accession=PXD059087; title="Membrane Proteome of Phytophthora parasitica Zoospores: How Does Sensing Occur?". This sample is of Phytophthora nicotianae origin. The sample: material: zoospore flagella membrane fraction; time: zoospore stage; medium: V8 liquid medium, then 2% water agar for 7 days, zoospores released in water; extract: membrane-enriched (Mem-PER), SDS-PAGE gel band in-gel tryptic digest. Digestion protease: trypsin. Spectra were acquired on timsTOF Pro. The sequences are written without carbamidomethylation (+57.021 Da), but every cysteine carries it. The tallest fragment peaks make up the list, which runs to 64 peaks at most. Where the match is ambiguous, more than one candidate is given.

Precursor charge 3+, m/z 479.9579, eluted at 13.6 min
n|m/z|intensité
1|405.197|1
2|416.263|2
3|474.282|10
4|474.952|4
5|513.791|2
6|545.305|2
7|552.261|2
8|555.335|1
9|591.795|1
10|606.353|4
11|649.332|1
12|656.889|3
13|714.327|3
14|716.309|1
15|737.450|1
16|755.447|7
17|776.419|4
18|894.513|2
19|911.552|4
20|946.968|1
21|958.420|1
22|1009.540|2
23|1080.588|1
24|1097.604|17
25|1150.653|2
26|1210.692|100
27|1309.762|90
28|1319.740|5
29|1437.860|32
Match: KVIADRPLEQLR - 0.99
Chemical formula: C63H112N20O18
Error: +3.8 ppm
Order not fixed by the main ion series: P7-L8, L11-R12
Matched peaks: 416.263 is y(3), 545.305 is y(4), 755.447 is y(6), 911.552 is y(7), 513.791 is y(8)++, 1097.604 is y(9), 1210.692 is y(10), 1309.762 is y(11), 1150.653 is b(10), 894.513 is y(7)-NH3, 1009.540 is y(8)-NH3, 1080.588 is y(9)-NH3, 474.282 is prec-NH3+++, 1437.860 is prec